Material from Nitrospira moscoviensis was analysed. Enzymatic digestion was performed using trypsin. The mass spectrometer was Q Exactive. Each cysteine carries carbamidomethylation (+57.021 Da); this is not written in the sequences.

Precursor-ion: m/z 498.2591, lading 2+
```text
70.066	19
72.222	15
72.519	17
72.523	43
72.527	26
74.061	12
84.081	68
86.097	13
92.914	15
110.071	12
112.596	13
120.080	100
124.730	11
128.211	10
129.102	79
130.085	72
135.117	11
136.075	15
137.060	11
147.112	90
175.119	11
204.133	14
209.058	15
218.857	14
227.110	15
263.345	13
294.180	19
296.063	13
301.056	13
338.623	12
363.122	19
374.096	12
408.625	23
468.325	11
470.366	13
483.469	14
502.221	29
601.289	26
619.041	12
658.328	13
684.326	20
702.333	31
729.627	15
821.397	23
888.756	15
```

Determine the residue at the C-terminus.
K (lysine).

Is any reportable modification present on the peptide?
No modification to report.

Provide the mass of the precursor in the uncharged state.
994.504 Da, calculated as (m/z − 1.00728) × 2.

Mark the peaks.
{"imm(T)": 74.061, "imm(K-NH3)": 84.081, "imm(F)": 120.080, "y1-H2O": 129.102, "y1-NH3": 130.085, "y1": 147.112, "b2-NH3": 227.110, "y2": 294.180, "b4": 502.221, "b5": 601.289, "b6-H2O": 684.326, "b6": 702.333}

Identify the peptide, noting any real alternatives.
SREEVTFK - confident

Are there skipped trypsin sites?
1 missed: after R2.